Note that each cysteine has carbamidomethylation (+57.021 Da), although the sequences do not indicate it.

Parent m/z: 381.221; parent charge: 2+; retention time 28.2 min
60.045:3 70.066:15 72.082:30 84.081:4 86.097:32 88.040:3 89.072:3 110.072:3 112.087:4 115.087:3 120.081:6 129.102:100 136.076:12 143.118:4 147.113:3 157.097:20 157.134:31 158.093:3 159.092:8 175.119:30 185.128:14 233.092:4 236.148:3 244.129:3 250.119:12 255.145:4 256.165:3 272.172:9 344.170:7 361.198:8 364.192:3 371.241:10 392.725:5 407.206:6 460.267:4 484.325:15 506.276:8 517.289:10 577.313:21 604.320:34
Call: ALAVTMR
Confidence: 90%
Alternatives: n/a
Chemical formula: C32H60N10O9S; Calculated mass: 760.4265 Da; Bonds covered: 4 of 6; Taxon: Frankia alni; Residues the ladder does not order: A1-L2, T5-M6
Peak annotations:
60.045 3 ?
70.066 15 ?
72.082 30 V immonium
84.081 4 ?
86.097 32 L/I immonium
88.040 3 ?
89.072 3 ?
110.072 3 ?
112.087 4 R-NH3 immonium
115.087 3 ?
120.081 6 ?
129.102 100 ?
136.076 12 ?
143.118 4 ?
147.113 3 ?
157.097 20 ?
157.134 31 a2
158.093 3 y1-NH3
159.092 8 ?
175.119 30 y1
185.128 14 b2
233.092 4 ?
236.148 3 ?
244.129 3 ?
250.119 12 ?
255.145 4 ?
256.165 3 b3
272.172 9 ?
344.170 7 ?
361.198 8 ?
364.192 3 ?
371.241 10 ?
392.725 5 ?
407.206 6 y3
460.267 4 ?
484.325 15 ?
506.276 8 y4
517.289 10 ?
577.313 21 y5
604.320 34 ?
Likely also present: GVSGVWR (2+), giving b2 157.10, b3 244.13, y2 361.20, y3 460.27, y4 517.29, y5 604.32

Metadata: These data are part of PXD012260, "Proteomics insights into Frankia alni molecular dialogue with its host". The sample was taken from Frankia alni ACN14a. Recorded for this sample: strain: ACN14a. Digestion protease: trypsin. The experiment used Q Exactive as its mass spectrometer.